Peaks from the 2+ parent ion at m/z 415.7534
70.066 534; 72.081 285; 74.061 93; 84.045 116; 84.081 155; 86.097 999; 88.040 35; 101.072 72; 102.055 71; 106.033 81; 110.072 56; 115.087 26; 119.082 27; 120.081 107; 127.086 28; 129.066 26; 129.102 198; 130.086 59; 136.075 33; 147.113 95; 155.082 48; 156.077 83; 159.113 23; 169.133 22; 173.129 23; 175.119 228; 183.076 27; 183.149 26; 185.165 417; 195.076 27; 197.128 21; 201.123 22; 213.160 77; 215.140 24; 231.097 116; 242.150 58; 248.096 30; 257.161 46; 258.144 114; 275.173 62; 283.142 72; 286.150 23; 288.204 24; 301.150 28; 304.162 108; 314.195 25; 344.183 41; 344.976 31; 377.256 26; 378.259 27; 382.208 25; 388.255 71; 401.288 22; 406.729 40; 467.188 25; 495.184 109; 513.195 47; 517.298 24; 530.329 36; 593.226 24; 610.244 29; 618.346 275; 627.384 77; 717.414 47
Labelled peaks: 147.113 y1 +K, 275.173 y2 +Q, 388.255 y3 +I, 517.298 y4 +E, 618.346 y5 +T, 717.414 y6 +V, 213.160 b2 +LV, 129.102 y1-H2O, 130.086 y1-NH3, 257.161 y2-H2O, 258.144 y2-NH3, 185.165 a2, 173.129 internal VT-CO, 201.123 internal VT, 231.097 internal TE, 242.150 internal IQ, 344.183 internal TEI, 72.081 imm(V), 74.061 imm(T), 84.045 imm(E-H2O), 84.081 imm(K-NH3), 86.097 imm(L/I), 101.072 imm(Q), 102.055 imm(E)
First choice: LVTEIQK
Certainty: 99%
Modified residues: none; Cleavages seen: 6 of 6; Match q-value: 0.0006; Protein match: Probable ATP-dependent RNA helicase DDX10 (DDX10, Q13206); Location: 91-97; Protein's organism: Homo sapiens; Neutral mass: 829.492 Da

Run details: Taxon: Homo sapiens. Conditions of this sample: material: anti-Flag immunoprecipitate from whole-cell lysate; extract: Flag affinity pull-down, SDS-PAGE gel bands. Peptides were produced with trypsin as the protease. Measured on Q Exactive HF (HCD).